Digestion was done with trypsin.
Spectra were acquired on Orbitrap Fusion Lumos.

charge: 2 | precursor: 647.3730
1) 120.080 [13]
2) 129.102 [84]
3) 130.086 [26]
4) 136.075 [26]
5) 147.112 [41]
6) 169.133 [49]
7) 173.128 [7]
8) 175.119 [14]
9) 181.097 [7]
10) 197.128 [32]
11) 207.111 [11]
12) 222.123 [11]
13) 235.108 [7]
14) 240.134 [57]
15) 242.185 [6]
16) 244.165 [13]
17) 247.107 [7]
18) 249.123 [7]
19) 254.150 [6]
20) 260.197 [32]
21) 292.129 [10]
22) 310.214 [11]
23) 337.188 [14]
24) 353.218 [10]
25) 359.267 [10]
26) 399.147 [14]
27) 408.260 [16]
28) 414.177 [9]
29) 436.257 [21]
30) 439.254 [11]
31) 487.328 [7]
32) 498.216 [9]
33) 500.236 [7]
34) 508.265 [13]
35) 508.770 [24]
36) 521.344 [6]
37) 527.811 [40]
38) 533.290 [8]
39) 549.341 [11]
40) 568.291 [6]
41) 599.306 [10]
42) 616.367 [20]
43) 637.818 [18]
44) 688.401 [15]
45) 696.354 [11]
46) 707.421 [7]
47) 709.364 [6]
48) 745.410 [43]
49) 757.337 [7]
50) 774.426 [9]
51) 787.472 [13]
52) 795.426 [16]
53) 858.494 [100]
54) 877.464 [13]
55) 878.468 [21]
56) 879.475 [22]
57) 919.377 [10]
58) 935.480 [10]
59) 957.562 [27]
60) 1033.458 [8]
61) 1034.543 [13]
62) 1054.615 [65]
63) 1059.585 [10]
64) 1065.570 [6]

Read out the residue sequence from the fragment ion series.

Precursor m/z = 647.3730, charge = 2+, neutral mass = 1292.731 Da.

With water plus a proton (19.018) as the starting point, the y ladder from the C-terminus reads:
y1 147.112: +128.094 = K
y2 260.197: +113.085 = L/I
y3 359.267: +99.070 = V
y4 487.328: +128.061 = Q
y5 616.367: +129.039 = E
y6 745.410: +129.043 = E
y7 858.494: +113.084 = L/I
y8 957.562: +99.068 = V
y9 1054.615: +97.053 = P
Remaining mass between the last y ion and MH+: 239.12 = an unresolved gap

Starting from a proton (1.007), the b series reads from the N-terminus:
b ion 240.134: +239.127 = an unresolved gap
b ion 337.188: +97.054 = P
b ion 436.257: +99.069 = V
b ion 549.341: +113.084 = L/I
b ion 935.480: +386.139 = an unresolved gap
b ion 1034.543: +99.063 = V
From the final b ion to the whole peptide (MH+ minus water): 241.19 = a gap that may be K + L/I (this step gives no order)

Combined: {239.127}PVLEEQVLK. These steps give only the mass of each gap. I and L are not distinguished.

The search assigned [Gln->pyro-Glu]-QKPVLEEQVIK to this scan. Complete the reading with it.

- [Gln->pyro-Glu]-QK: calculated 239.127, observed 239.127
The peptide's calculated mass is 1292.734 Da.

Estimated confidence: 0.99
What each peak is: 858.494 -> y7, 129.102 -> y1-H2O, 1054.615 -> y9, 240.134 -> b2, 169.133 -> int PV-CO, 745.410 -> y6, 147.112 -> y1, 527.811 -> y9²⁺, 197.128 -> int PV, 260.197 -> y2, 957.562 -> y8, 130.086 -> y1-NH3, 508.770 -> b9-H2O²⁺, 436.257 -> b4, 616.367 -> y5, 408.260 -> a4, 337.188 -> b3, 1034.543 -> b9, 696.354 -> int PVLEEQ, 549.341 -> b5, 222.123 -> b2-H2O, 310.214 -> int PVL, 439.254 -> int PVLE, 935.480 -> b8, 359.267 -> y3, 487.328 -> y4, 500.236 -> int LEEQ, 521.344 -> a5, 242.185 -> y2-H2O